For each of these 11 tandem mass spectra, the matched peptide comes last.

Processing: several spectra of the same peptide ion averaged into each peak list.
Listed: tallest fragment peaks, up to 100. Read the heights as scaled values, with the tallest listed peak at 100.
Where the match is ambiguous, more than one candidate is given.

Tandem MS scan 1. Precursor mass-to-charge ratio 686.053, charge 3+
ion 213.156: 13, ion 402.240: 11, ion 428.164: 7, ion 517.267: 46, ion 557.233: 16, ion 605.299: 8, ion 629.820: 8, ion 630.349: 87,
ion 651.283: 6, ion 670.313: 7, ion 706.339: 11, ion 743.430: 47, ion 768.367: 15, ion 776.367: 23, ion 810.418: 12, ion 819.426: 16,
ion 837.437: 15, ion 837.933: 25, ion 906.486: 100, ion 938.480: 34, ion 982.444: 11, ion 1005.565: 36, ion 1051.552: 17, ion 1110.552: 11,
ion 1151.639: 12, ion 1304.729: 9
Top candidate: VLGLPDTGGQIVYILDQVR
Reliability: 99%
Lower-ranked matches: none
Elemental formula: C93H154N24O28 | Intensity explained: 75% | Bonds covered: 10 of 18
Fragment ions: 213.156 is b2 | 402.240 is y3 | 428.164 is int(PDTGG) | 517.267 is y4 | 630.349 is y5 | 743.430 is y6 | 810.418 is b9 | 837.437 is y15 2+ | 837.933 is y15 2+ isotope | 906.486 is y7 | 938.480 is b10 | 1005.565 is y8 | 1051.552 is b11

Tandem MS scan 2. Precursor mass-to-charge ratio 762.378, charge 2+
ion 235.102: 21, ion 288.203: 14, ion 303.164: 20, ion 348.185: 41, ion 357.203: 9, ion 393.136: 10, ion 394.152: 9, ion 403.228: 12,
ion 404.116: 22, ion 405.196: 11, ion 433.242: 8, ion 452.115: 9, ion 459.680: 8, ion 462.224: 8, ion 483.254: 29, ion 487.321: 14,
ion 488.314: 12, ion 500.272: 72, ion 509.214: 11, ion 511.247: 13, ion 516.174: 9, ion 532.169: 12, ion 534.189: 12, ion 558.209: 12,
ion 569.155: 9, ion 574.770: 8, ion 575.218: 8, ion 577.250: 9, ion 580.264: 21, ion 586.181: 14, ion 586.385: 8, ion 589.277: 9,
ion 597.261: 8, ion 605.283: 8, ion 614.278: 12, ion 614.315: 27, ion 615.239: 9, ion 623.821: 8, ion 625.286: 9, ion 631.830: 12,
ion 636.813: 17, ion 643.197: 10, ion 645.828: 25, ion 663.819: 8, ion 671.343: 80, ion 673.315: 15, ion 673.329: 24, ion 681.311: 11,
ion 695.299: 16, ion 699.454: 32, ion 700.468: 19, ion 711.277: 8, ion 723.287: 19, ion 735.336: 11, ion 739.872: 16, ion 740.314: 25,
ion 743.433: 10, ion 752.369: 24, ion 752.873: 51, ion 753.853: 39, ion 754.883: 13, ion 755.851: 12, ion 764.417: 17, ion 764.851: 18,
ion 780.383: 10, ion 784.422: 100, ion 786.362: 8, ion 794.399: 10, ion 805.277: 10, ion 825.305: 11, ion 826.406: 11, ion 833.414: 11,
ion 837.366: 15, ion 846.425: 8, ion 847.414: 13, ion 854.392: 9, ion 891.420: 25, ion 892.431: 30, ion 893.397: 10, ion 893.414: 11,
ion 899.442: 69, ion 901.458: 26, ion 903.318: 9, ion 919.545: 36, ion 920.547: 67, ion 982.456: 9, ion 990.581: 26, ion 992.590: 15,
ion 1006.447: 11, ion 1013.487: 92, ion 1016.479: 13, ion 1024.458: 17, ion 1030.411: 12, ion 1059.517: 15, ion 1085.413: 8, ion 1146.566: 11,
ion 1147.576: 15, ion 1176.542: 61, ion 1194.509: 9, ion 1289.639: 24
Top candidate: YALYNDLGNPDLR
Reliability: 99%
Lower-ranked matches: none
Elemental formula: C68H102N18O22 | Intensity explained: 43% | Bonds covered: 10 of 12
Fragment ions: 235.102 is b2 | 288.203 is y2 | 348.185 is b3 | 393.136 is int(YND) | 403.228 is y3 | 462.224 is int(ALYN) | 483.254 is y4-NH3 | 500.272 is y4 | 511.247 is b4 | 580.264 is y10-NH3 2+ | 614.315 is y5 | 625.286 is b5 | 636.813 is y11-NH3 2+ | 671.343 is y6 | 723.287 is b6-NH3 | 740.314 is b6 | 753.853 is parent-NH3 2+ | 784.422 is y7 | 893.397 is b8-NH3 | 899.442 is y8 | 1006.447 is b9-H2O | 1013.487 is y9 | 1024.458 is b9 | 1176.542 is y10 | 1289.639 is y11

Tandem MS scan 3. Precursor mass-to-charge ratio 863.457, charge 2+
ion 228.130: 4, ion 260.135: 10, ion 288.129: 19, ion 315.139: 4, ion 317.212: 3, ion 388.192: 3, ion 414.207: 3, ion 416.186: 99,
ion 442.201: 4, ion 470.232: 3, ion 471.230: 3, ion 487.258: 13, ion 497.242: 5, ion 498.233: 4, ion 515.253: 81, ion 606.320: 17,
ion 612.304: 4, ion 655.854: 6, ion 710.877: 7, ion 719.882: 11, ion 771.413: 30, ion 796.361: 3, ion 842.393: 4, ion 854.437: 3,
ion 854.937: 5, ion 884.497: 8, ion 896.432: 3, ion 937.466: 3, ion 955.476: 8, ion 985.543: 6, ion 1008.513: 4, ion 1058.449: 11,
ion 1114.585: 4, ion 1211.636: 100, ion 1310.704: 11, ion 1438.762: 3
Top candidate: TWQVPETLPEEVLGK
Reliability: 99%
Lower-ranked matches: none
Elemental formula: C79H124N18O25 | Intensity explained: 94% | Bonds covered: 8 of 14
Fragment ions: 228.130 is int(QV) | 260.135 is a2 | 288.129 is b2 | 315.139 is int(WQ) | 317.212 is y3 | 388.192 is a3 | 414.207 is int(WQV) | 416.186 is b3 | 487.258 is a4 | 497.242 is b4-H2O | 498.233 is b4-NH3 | 515.253 is b4 | 606.320 is y11 2+ | 612.304 is b5 | 655.854 is y12 2+ | 710.877 is y13-H2O 2+ | 719.882 is y13 2+ | 771.413 is y7 | 842.393 is b7 | 854.437 is parent-H2O 2+ | 854.937 is parent-NH3 2+ | 884.497 is y8 | 937.466 is b8-H2O | 955.476 is b8 | 985.543 is y9 | 1114.585 is y10 | 1211.636 is y11 | 1310.704 is y12 | 1438.762 is y13

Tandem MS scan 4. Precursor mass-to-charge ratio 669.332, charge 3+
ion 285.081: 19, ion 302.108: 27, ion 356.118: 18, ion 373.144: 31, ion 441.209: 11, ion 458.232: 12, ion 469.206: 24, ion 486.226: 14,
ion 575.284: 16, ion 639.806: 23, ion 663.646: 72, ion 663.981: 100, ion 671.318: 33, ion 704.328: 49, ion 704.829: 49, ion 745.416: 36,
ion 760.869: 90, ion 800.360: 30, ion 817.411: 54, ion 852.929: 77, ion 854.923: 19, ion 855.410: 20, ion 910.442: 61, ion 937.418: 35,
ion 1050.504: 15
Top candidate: WDALLEEVIHEHVEMR
Reliability: 99%
Lower-ranked matches: none
Elemental formula: C89H136N24O27S | Intensity explained: 87% | Bonds covered: 11 of 15
Fragment ions: 302.108 is b2 | 373.144 is b3 | 458.232 is a4 | 469.206 is y7 2+ | 486.226 is b4 | 575.284 is y9 2+ | 639.806 is y10 2+ | 663.646 is parent-NH3 3+ | 663.981 is parent-NH3 3+ isotope | 671.318 is y5 | 704.328 is y11 2+ | 704.829 is y11 2+ isotope | 760.869 is y12 2+ | 800.360 is y6 | 817.411 is y13 2+ | 852.929 is y14 2+ | 910.442 is y15 2+ | 937.418 is y7 | 1050.504 is y8

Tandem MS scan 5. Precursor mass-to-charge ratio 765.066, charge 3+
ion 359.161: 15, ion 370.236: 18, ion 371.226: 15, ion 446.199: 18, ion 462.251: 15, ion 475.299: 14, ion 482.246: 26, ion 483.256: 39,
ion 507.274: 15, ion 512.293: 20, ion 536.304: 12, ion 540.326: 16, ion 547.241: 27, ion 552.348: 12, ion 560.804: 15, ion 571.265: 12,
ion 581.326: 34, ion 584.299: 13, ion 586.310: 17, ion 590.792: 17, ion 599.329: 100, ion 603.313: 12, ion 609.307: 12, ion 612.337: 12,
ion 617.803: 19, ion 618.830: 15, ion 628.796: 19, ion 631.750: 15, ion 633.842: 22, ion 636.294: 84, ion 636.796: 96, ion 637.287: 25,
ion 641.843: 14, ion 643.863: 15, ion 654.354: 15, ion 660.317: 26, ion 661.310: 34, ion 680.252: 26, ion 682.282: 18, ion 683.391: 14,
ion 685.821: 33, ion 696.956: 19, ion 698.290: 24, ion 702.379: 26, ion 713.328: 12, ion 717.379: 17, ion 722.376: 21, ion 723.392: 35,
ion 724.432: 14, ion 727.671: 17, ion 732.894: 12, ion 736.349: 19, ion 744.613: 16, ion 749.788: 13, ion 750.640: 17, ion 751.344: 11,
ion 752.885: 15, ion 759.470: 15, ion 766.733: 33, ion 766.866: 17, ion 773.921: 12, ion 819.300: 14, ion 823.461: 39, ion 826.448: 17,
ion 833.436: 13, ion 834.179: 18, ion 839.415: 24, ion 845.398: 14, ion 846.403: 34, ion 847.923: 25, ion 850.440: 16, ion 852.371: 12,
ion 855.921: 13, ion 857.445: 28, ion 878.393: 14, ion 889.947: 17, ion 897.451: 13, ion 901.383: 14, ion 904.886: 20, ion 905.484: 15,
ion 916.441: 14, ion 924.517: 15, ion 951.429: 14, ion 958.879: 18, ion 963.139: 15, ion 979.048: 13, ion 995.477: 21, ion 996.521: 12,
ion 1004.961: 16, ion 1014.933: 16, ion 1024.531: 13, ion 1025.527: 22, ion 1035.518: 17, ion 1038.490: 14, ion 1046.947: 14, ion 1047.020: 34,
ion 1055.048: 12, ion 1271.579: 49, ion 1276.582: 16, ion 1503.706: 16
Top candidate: VTPTTVPGAVVPAEQWIQDER
Reliability: 90%
Lower-ranked matches: none
Elemental formula: C102H161N27O33 | Intensity explained: 32% | Bonds covered: 8 of 20
Fragment ions: 482.246 is b5-H2O | 547.241 is y4 | 581.326 is b6-H2O | 599.329 is b6 | 636.294 is y10 2+ | 636.796 is y10 2+ isotope | 637.287 is y10 2+ 2nd isotope | 660.317 is y5 | 685.821 is y11 2+ | 839.415 is y15-NH3 2+ | 846.403 is y6 | 847.923 is y15 2+ | 897.451 is y16 2+ | 905.484 is b10-H2O | 1038.490 is y19-NH3 2+ | 1047.020 is y19 2+ | 1271.579 is y10

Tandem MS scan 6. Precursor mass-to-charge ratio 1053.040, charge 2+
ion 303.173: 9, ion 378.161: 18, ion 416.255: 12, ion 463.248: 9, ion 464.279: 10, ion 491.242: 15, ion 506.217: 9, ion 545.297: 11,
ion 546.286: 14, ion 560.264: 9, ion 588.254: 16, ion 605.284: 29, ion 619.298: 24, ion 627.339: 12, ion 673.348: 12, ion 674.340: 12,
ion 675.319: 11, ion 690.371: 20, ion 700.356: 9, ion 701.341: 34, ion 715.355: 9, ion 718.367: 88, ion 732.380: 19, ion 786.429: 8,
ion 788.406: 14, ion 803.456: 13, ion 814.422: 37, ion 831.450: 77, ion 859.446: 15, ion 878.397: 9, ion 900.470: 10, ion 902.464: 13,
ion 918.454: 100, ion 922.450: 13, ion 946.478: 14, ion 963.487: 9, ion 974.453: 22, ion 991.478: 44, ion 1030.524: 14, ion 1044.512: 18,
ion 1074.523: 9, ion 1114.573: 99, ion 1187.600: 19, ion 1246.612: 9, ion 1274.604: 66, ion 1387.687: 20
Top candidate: VDYLNLLC[Carbamidomethyl]PVPFEEIQR
Reliability: 99%
Lower-ranked matches: none
Elemental formula: C96H149N23O28S | Intensity explained: 77% | Bonds covered: 11 of 16
Fragment ions: 303.173 is y2 | 378.161 is b3 | 416.255 is y3 | 463.248 is a4 | 491.242 is b4 | 506.217 is int(DYLN) | 545.297 is y4 | 588.254 is b5-NH3 | 605.284 is b5 | 674.340 is y5 | 690.371 is a6 | 700.356 is b6-H2O | 701.341 is b6-NH3 | 718.367 is b6 | 803.456 is a7 | 814.422 is b7-NH3 | 831.450 is b7 | 918.454 is y7 | 963.487 is a8 | 974.453 is b8-NH3 | 991.478 is b8 | 1044.512 is parent-NH3 2+ | 1114.573 is y9 | 1187.600 is b10 | 1274.604 is y10 | 1387.687 is y11

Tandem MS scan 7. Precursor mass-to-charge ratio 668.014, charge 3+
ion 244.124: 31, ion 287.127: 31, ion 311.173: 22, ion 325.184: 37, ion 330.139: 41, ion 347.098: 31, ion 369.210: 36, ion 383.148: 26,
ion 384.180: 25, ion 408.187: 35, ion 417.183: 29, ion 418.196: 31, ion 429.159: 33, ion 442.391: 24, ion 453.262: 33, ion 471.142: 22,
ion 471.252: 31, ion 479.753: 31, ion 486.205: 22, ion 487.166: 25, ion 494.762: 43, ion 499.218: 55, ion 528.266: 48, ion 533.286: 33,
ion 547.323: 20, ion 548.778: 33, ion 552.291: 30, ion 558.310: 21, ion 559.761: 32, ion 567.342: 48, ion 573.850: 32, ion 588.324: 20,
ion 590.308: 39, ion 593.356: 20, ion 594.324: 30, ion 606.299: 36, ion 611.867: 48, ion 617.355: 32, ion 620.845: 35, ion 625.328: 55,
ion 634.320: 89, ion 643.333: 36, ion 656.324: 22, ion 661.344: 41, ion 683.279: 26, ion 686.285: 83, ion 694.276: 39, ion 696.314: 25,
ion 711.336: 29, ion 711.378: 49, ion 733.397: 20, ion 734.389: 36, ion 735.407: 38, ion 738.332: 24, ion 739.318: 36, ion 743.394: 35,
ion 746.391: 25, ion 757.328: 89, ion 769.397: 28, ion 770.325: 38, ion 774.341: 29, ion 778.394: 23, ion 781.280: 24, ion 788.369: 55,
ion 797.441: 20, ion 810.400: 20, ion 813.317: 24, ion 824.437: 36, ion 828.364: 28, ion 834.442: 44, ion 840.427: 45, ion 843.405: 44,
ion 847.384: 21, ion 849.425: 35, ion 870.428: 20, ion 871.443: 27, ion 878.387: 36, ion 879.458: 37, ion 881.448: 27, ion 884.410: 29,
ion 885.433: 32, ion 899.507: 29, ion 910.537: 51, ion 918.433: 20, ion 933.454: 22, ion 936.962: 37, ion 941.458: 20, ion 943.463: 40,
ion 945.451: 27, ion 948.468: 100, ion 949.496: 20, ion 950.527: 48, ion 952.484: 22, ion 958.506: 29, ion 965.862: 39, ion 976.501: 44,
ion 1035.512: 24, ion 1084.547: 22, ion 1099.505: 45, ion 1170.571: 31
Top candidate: VADADVDAALLNTVTVQMR
Reliability: 99%
Lower-ranked matches: none
Elemental formula: C84H144N24O30S | Intensity explained: 18% | Bonds covered: 9 of 18
Fragment ions: 417.183 is y3-NH3 | 533.286 is y4 | 634.320 is y5 | 686.285 is b7 | 733.397 is y6 | 739.318 is b8-H2O | 757.328 is b8 | 828.364 is b9 | 834.442 is y7 | 941.458 is b10 | 943.463 is y18-NH3 2+ | 948.468 is y8

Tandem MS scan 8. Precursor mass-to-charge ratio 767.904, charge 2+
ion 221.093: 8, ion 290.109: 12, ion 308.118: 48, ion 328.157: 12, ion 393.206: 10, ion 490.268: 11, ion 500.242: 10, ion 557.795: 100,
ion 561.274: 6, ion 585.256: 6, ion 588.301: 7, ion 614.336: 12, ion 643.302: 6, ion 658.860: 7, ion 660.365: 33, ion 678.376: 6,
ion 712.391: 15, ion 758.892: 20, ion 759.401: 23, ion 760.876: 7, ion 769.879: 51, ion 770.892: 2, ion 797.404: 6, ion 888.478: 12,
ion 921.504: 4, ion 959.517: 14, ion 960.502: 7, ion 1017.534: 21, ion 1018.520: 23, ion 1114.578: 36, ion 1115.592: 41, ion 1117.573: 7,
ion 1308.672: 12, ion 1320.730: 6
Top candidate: YGSLPPAHASLLTAH
Reliability: 99%
Lower-ranked matches: none
Elemental formula: C70H107N19O20 | Intensity explained: 66% | Bonds covered: 7 of 14
Fragment ions: 221.093 is b2 | 290.109 is b3-H2O | 308.118 is b3 | 328.157 is y3 | 500.242 is b5-H2O | 557.795 is y11 2+ | 561.274 is int(PPAHAS) | 614.336 is y12 2+ | 712.391 is y7 | 758.892 is parent-H2O 2+ | 759.401 is parent-H2O 2+ isotope | 1017.534 is y10 | 1018.520 is y10 isotope | 1114.578 is y11 | 1115.592 is y11 isotope | 1308.672 is b13

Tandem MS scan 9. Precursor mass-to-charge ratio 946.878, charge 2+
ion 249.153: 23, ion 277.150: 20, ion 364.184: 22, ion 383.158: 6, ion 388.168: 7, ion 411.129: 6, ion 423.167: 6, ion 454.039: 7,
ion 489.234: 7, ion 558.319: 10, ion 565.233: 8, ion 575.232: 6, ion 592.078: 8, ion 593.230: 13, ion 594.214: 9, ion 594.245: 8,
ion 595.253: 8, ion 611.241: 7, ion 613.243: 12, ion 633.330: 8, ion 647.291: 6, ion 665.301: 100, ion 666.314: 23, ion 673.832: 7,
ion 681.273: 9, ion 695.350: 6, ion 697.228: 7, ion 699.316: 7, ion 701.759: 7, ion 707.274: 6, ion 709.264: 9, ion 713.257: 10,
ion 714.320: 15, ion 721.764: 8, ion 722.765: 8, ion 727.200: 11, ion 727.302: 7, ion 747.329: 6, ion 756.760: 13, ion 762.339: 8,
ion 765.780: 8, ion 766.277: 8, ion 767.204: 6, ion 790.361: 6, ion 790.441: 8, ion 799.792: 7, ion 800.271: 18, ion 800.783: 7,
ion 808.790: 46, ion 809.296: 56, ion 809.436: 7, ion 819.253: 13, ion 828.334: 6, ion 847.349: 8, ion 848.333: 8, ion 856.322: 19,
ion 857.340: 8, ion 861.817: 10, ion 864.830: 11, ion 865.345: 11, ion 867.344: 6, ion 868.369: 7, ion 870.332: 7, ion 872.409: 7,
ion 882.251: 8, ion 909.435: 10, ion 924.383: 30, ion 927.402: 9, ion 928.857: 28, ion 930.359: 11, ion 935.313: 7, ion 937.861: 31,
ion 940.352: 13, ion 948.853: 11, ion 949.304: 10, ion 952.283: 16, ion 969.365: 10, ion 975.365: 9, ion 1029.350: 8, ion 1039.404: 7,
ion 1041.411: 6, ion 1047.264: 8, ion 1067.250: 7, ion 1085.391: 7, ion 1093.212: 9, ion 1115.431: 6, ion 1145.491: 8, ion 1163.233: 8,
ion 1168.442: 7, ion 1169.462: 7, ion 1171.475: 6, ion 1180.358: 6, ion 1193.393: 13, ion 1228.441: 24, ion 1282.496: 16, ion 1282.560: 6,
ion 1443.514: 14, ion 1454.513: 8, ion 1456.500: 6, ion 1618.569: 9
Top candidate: YLSSC[Carbamidomethyl]NEDGSDPEYEK
Reliability: 99%
Lower-ranked matches: none
Elemental formula: C78H113N19O34S | Intensity explained: 49% | Bonds covered: 11 of 15
Fragment ions: 249.153 is a2 | 277.150 is b2 | 364.184 is b3 | 593.230 is b5-H2O | 611.241 is b5 | 647.291 is y5-H2O | 665.301 is y5 | 666.314 is y5 isotope | 707.274 is b6-H2O | 713.257 is y12-NH3 2+ | 721.764 is y12 2+ | 756.760 is y13-NH3 2+ | 762.339 is y6-H2O | 799.792 is y14-H2O 2+ | 800.271 is y14-NH3 2+ | 800.783 is y14-NH3 2+ isotope | 808.790 is y14 2+ | 809.296 is y14 2+ isotope | 856.322 is y15-H2O 2+ | 865.345 is y15 2+ | 867.344 is y7 | 924.383 is y8 | 937.861 is parent-H2O 2+ | 969.365 is b8 | 1039.404 is y9 | 1168.442 is y10 | 1169.462 is y10 isotope | 1228.441 is b11 | 1282.496 is y11 | 1454.513 is b13

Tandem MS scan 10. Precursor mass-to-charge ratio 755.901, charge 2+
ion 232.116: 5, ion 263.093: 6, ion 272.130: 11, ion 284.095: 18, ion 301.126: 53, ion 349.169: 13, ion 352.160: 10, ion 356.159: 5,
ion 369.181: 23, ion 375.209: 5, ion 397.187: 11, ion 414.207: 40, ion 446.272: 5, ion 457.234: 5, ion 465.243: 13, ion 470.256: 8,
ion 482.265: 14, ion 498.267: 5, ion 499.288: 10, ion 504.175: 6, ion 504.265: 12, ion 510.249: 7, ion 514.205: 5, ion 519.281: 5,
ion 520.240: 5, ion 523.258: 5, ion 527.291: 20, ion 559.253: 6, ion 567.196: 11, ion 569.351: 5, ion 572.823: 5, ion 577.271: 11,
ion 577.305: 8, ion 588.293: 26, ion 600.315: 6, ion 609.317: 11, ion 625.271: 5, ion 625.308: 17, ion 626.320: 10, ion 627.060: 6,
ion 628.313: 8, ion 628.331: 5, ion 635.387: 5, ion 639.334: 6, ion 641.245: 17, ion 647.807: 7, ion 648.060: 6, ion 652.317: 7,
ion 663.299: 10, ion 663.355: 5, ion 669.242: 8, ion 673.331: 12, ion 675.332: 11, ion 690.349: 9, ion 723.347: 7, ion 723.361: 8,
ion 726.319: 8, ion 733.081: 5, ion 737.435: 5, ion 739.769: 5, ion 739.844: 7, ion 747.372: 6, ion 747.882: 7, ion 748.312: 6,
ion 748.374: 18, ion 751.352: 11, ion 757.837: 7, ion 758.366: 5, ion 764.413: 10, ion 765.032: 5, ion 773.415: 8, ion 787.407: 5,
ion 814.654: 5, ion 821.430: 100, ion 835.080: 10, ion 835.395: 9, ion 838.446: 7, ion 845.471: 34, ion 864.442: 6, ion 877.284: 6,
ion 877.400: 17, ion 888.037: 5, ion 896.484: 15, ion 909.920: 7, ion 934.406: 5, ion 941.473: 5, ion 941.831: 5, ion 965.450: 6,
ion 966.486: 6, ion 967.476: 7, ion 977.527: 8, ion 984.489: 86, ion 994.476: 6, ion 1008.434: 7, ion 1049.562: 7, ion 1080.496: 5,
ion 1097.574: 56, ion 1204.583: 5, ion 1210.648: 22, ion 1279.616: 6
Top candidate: WNIIYPVYLN[Deamidated]SK
Reliability: 99%
Lower-ranked matches: none
Elemental formula: C74H107N15O19 | Intensity explained: 46% | Bonds covered: 7 of 11
Fragment ions: 284.095 is b2-NH3 | 301.126 is b2 | 349.169 is y3 | 397.187 is b3-NH3 | 414.207 is b3 | 527.291 is b4 | 588.293 is int(PVYLN[Deamidated]) | 625.308 is y5 | 626.320 is y5 isotope | 673.331 is b5-NH3 | 675.332 is int(PVYLN[Deamidated]S) | 690.349 is b5 | 747.372 is parent-NH3 2+ | 747.882 is parent-NH3 2+ isotope | 787.407 is b6 | 821.430 is y7 | 966.486 is y8-H2O | 967.476 is y8-NH3 | 984.489 is y8 | 1097.574 is y9 | 1210.648 is y10

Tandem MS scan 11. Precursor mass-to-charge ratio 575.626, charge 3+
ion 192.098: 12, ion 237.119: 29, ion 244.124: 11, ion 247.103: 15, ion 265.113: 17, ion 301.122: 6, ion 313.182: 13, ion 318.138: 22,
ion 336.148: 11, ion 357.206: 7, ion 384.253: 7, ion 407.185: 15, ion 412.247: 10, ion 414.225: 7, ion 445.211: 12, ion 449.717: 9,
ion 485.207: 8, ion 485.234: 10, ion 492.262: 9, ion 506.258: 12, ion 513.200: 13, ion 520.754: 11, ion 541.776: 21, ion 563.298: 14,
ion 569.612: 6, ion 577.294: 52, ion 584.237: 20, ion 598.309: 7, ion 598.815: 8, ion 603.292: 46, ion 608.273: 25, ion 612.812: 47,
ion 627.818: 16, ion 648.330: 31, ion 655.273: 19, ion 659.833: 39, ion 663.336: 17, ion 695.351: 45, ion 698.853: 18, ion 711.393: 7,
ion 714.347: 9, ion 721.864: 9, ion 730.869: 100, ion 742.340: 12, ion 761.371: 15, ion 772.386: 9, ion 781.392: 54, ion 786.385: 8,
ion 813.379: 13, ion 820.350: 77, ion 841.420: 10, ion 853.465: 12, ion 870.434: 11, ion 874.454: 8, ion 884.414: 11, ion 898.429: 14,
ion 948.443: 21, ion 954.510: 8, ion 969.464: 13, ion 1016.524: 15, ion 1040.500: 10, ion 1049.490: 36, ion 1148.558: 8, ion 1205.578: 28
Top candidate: YTAAIGVTKPDYHAAF
Reliability: 99%
Lower-ranked matches: none
Elemental formula: C81H117N19O23 | Intensity explained: 63% | Bonds covered: 12 of 15
Fragment ions: 237.119 is y2 | 244.124 is int(TAA) | 247.103 is b2-H2O | 265.113 is b2 | 301.122 is int(YH) | 313.182 is int(AAIG) | 318.138 is b3-H2O | 336.148 is b3 | 357.206 is int(TAAI) | 407.185 is b4 | 445.211 is y4 | 513.200 is int(PDYH) | 569.612 is parent-H2O 3+ | 577.294 is b6 | 584.237 is int(PDYHA) | 603.292 is y11 2+ | 608.273 is y5 | 655.273 is int(PDYHAA) | 659.833 is y12 2+ | 695.351 is y13 2+ | 721.864 is y14-H2O 2+ | 730.869 is y14 2+ | 772.386 is y15-H2O 2+ | 781.392 is y15 2+ | 820.350 is y7 | 948.443 is y8 | 1049.490 is y9 | 1148.558 is y10 | 1205.578 is y11

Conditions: Material from Zea mays was analysed. Fragmentation | CID.